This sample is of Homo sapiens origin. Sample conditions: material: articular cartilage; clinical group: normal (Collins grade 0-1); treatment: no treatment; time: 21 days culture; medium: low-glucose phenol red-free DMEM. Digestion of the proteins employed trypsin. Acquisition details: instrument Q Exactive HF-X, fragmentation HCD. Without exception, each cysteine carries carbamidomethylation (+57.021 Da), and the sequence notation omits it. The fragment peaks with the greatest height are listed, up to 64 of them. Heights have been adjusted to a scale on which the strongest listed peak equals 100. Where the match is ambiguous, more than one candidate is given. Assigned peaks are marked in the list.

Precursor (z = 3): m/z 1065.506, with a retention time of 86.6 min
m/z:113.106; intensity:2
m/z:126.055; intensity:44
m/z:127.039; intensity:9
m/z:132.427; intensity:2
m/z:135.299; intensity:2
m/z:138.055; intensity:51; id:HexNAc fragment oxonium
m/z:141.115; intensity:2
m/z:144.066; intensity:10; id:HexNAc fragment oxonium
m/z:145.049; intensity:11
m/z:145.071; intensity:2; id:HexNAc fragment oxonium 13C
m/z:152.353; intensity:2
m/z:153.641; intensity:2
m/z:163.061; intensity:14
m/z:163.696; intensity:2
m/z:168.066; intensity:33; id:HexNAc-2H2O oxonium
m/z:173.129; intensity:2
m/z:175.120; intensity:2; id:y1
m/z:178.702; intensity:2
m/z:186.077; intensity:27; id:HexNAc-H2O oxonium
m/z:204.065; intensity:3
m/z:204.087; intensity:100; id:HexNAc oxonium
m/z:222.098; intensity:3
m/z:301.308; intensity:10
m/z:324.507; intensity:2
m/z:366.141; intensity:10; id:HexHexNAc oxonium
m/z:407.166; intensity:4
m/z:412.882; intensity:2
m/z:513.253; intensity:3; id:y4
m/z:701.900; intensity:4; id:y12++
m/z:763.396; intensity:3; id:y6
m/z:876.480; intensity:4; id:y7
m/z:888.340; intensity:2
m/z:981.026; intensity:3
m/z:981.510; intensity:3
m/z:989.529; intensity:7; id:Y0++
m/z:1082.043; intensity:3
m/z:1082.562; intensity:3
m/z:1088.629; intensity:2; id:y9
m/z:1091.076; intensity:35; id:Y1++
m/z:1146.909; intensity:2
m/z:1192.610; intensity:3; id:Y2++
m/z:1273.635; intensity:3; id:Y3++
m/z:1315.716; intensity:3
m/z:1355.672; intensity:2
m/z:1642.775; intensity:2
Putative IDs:
1. NSFN(HexNAc2Hex5)ISNLLVLHLSHNR (prob. 90%)
Chemical formula: C133H216N30O60
Calculated mass: 3193.4773 Da
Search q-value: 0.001
Stretches of unproven order: N1-I5, S6-L8, L9-V10, H12-L13, S14-N16